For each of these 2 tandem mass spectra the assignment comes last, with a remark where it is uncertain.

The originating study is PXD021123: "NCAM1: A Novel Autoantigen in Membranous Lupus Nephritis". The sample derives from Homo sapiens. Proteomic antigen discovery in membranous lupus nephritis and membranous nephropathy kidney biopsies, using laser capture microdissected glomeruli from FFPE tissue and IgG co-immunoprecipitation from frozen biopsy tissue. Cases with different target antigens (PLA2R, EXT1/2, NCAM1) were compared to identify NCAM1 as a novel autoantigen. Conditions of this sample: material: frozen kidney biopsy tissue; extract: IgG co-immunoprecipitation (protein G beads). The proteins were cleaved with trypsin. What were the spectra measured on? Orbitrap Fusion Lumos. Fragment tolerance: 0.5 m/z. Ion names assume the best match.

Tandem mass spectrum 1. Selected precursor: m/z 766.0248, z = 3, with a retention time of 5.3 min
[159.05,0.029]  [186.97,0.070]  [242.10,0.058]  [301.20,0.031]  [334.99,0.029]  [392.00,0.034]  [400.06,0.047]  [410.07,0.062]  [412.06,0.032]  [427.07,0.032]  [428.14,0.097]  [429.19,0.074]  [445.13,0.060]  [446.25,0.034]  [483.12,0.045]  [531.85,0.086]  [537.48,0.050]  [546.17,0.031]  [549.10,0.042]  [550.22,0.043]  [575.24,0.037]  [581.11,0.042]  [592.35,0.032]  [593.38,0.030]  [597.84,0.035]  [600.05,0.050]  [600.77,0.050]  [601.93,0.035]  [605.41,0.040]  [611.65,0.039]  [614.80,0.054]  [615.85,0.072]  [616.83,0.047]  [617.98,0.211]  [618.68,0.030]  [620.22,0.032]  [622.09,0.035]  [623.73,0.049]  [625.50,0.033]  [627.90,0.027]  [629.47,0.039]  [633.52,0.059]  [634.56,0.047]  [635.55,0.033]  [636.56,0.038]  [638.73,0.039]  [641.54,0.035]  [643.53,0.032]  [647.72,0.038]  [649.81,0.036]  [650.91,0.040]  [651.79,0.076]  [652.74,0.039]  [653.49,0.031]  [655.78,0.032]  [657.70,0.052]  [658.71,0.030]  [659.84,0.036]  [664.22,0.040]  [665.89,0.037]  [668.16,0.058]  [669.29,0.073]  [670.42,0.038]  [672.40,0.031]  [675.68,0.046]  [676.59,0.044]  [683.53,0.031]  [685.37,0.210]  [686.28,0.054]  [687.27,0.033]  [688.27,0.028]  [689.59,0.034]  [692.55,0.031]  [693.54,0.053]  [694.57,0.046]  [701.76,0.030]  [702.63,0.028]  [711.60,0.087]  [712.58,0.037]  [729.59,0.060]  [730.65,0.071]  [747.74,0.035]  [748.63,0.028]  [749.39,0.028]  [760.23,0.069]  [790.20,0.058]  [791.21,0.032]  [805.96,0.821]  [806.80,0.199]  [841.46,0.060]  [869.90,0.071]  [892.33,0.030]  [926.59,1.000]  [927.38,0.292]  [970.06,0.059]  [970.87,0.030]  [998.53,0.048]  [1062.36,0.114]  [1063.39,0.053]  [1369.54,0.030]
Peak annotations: none made
Candidate: no reliable match

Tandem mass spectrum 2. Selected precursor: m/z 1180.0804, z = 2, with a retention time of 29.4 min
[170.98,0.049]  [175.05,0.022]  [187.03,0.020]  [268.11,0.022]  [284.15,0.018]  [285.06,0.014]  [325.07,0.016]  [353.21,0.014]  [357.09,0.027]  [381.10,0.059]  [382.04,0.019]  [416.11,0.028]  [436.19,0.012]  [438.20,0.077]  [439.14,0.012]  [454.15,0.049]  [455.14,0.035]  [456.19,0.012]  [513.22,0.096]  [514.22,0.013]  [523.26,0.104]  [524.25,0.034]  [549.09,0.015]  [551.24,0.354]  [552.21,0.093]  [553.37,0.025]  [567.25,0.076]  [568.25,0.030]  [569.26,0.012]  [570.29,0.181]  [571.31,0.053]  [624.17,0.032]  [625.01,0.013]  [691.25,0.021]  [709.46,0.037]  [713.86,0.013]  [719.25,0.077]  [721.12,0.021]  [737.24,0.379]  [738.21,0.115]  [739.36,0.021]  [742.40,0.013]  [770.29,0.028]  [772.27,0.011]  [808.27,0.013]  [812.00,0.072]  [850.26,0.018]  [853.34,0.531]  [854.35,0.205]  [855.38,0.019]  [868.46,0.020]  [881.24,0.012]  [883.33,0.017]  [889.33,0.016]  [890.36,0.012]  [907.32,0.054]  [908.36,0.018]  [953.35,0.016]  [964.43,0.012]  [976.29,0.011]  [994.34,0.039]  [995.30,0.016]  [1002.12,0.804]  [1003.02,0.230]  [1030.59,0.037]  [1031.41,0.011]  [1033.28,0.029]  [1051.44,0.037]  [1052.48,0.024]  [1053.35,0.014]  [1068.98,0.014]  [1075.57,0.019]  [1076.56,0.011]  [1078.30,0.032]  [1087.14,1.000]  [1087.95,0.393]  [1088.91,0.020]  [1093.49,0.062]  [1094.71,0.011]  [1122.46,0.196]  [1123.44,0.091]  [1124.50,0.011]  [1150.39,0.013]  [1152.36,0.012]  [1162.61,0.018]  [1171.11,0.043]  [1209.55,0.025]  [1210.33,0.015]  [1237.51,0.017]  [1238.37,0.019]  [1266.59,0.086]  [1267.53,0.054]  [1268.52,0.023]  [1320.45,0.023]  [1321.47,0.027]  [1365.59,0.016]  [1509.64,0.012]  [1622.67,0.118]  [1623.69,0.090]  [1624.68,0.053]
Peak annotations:
m/z 1087.14: y24²⁺
m/z 1002.12: y22²⁺
m/z 853.34: y9
m/z 737.24: b8
m/z 854.35: y9 M+1
m/z 1122.46: y12
m/z 570.29: y6
m/z 1622.67: y18
m/z 738.21: b8 M+1
m/z 513.22: y5
m/z 1123.44: y12 M+1
m/z 1623.69: y18 M+1
m/z 1266.59: y14
m/z 719.25: b8-H2O
m/z 567.25: b6
m/z 812.00: y18²⁺
m/z 1093.49: b12
m/z 1267.53: y14 M+1
m/z 907.32: b10
m/z 571.31: y6 M+1
m/z 454.15: b5
m/z 1171.11: prec-H2O²⁺
m/z 994.34: b11
m/z 1030.59: y23²⁺
m/z 709.46: a8
m/z 624.17: b7
m/z 568.25: b6 M+1
m/z 416.11: y4
m/z 357.09: b4
m/z 175.05: y1
m/z 908.36: b10 M+1
m/z 995.30: b11 M+1
m/z 514.22: y5 M+1
m/z 625.01: b7 M+1
Candidate: GEP(ox)GPP(ox)GLP(ox)GSVGSP(ox)GVP(ox)GIGPP(ox)GAR
How sure: moderate